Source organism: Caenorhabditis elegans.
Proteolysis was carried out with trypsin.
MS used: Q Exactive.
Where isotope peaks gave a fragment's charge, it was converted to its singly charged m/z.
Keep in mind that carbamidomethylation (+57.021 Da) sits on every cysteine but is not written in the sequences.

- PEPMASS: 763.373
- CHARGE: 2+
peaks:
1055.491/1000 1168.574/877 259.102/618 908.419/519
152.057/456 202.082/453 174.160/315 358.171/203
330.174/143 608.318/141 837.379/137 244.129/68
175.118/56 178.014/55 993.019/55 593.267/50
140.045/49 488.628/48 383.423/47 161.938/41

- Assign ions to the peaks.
  y1 +R at 175.118; y5 at 608.318; y7 +ND at 837.379; y8 +A at 908.419; y9 +F at 1055.491; y10 +L at 1168.574; b2 +NS at 202.082; b3 +G at 259.102; b4 +V at 358.171; a4 at 330.174; int. SGV at 244.129

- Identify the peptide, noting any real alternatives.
  1) NSGVLFANDANFTR (99%)

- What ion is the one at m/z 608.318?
  Identity of m/z 608.318: y5 - the last 5 residues (ANFTR), charge 1+.